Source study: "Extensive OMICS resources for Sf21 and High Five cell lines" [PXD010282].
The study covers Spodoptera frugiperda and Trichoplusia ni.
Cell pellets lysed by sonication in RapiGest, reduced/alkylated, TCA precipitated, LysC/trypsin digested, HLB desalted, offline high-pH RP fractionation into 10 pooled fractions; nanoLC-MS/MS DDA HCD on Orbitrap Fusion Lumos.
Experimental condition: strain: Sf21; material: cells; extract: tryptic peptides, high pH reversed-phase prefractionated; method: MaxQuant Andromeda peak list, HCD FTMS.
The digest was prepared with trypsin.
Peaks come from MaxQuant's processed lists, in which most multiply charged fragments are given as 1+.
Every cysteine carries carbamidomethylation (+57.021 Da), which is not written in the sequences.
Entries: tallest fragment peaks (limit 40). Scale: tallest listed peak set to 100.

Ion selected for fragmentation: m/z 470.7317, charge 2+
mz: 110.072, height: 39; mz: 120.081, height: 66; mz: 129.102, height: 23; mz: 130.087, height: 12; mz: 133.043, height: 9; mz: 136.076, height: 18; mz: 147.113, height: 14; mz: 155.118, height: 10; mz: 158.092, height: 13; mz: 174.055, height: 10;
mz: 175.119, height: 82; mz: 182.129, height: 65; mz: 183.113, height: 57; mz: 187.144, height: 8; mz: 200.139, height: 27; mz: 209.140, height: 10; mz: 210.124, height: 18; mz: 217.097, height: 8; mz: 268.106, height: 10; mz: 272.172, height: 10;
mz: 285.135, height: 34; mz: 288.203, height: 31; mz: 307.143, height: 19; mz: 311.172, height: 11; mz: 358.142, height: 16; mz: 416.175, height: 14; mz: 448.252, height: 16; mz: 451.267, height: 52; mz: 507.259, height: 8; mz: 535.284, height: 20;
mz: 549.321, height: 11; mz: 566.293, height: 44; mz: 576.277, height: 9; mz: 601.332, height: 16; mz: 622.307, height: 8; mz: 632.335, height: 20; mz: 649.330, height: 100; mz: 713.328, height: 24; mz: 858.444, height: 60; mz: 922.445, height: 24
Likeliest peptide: QVM[+15.9949]DYIR
How sure: confident
Close rivals: none
Modified residues: oxidation on M3 | Chemical formula: C40H65N11O13S | Mass error: +0.5 ppm | Matched intensity: 42% | Cleavages seen: 5 of 6 | Measured neutral mass: 939.449 Da | Order taken from the database: Q1-V2
Fragment assignments: {"y1 +R": 175.119, "y2 +I": 288.203, "y3 +Y": 451.267, "y4 +D": 566.293, "y5 +M[+15.9949]": 713.328, "y1-17": 158.092, "y5-64": 649.330, "b2-18": 210.124, "b3-64": 311.172, "b3-17": 358.142, "a2": 200.139, "Y immonium": 136.076}